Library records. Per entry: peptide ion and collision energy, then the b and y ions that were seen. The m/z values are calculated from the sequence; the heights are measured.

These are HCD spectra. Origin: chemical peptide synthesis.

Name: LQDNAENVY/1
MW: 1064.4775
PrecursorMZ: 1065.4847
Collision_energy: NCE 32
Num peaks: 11
182.081 4 y1
242.150 74 b2
281.150 9 y2
357.177 50 b3
395.193 4 y3
471.220 34 b4
524.235 16 y4
542.257 100 b5
671.299 45 b6
785.342 36 b7
884.411 55 b8

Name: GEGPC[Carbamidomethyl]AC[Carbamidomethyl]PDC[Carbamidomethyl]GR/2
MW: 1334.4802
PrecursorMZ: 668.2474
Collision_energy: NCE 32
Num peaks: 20
175.119 2 y1
187.071 7 b2
232.140 5 y2
244.093 4 b3
341.146 1 b4
382.644 2 y6++
392.171 28 y3
498.178 5 y8++
501.176 3 b5
507.198 4 y4
546.705 60 y9++
572.213 4 b6
575.215 33 y10++
604.251 100 y5
732.244 3 b7
764.281 80 y6
835.319 62 y7
995.349 32 y8
1092.402 9 y9
1149.423 12 y10

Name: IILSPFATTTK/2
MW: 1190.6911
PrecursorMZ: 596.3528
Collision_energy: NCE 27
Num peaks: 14
227.175 62 b2
340.259 9 b3
349.208 2 y3
383.211 17 y7++
426.727 2 y8++
427.292 5 b4
450.256 3 y4
521.293 2 y5
668.361 2 y6
765.414 44 y7
852.446 40 y8
944.545 2 b9
965.530 100 y9
1078.614 6 y10